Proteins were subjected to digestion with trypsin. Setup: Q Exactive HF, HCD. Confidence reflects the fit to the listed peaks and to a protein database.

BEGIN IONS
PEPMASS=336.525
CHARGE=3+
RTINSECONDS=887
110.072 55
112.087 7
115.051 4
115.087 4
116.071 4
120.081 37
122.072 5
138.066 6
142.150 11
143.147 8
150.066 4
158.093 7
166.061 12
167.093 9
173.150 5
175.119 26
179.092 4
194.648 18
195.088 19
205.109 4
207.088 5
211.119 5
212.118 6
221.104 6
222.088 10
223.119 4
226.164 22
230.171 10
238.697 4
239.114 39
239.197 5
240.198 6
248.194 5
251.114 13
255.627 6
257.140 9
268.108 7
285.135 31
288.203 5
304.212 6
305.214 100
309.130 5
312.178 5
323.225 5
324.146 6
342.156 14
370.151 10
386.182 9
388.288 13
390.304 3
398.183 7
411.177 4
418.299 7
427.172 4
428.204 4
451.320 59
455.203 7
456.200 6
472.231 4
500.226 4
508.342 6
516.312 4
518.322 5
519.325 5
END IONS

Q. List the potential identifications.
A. THFGGGK[TMTpro] (strong)

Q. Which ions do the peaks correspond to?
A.
* 305.214 = tag ion
* 451.320 = y1
* 110.072 = H immonium
* 239.114 = b2
* 120.081 = F immonium
* 226.164 = y1^2
* 342.156 = internal HFG
* 386.182 = b3
* 508.342 = y2
* 221.104 = b2-H2O
* 211.119 = a2
* 500.226 = b5
* 472.231 = a5

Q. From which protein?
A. Small ribosomal subunit protein eS24z (RPS24A, Q9SS17), residues 64 to 70 (other genes whose proteins hold it: 3).

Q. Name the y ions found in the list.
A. y1 and y2.